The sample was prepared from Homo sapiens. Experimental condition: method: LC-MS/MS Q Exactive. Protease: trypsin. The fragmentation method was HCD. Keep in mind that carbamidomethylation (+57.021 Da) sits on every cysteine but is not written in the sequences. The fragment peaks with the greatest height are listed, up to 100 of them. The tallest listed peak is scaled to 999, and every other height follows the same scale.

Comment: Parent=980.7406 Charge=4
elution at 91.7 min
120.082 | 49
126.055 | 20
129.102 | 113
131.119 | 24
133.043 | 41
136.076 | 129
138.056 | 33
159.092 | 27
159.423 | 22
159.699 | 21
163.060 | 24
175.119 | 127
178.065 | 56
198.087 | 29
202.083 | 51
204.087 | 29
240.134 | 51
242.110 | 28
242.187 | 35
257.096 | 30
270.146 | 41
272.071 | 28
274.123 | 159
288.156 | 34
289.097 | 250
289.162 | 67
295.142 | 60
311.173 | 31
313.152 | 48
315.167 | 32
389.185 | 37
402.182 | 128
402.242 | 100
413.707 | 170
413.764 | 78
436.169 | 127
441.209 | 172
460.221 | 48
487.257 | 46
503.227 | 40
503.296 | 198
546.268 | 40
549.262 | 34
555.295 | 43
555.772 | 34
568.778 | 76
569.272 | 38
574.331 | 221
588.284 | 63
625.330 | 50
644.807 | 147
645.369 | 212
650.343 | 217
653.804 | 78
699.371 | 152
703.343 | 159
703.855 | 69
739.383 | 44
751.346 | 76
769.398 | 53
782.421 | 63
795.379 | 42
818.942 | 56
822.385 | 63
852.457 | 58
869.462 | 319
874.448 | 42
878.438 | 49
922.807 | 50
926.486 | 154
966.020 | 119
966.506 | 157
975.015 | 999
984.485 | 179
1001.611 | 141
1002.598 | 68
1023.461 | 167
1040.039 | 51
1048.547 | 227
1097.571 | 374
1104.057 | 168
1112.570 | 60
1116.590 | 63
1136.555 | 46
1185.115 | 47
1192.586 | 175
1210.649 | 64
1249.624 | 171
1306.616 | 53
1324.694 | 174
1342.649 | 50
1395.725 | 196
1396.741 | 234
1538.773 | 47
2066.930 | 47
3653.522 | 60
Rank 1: KEMAQYASNITSVLCQFPSQQIANILDSHAATLNR
Conf.: firm
Formula: C168H271N49O55S2 | Calculated monoisotopic mass: 3918.9357 Da | Precursor error: -0.6 ppm | Bond coverage: 26 of 34 | Organism: Homo sapiens | Neutral mass: 3918.933 Da
Assignments:
120.082	imm F
133.043	imm C(cam)
136.076	imm Y
175.119	y1
202.083	internal SN
240.134	b2-H2O
270.146	internal TSV-H2O
274.123	internal LC
288.156	internal TSV
289.097	internal CQ
289.162	y2
295.142	internal PSQ-H2O
313.152	internal PSQ
315.167	internal SNI
389.185	b3
402.182	internal LCQ
402.242	y3
441.209	internal PSQQ
460.221	b4
503.227	b9-H2O²⁺
503.296	y4
568.778	b10²⁺
574.331	y5
588.284	b5
625.330	internal PSQQIA
645.369	y6
650.343	y18³⁺
653.804	b12-H2O²⁺
699.371	y19³⁺
703.343	b13-H2O²⁺
751.346	b6
782.421	y7
818.942	y15²⁺
822.385	b7
869.462	y8
874.448	y16-NH3²⁺
926.486	y17²⁺
966.020	y18-H2O²⁺
966.506	y26³⁺
975.015	y18²⁺
984.485	y9
1023.461	b9
1040.039	y19-NH3²⁺
1048.547	y19²⁺
1097.571	y10
1104.057	y20-NH3²⁺
1112.570	y20²⁺
1136.555	b10
1192.586	y21²⁺
1210.649	y11
1306.616	b12-H2O
1324.694	y12
1395.725	y13
1396.741	y13 iso1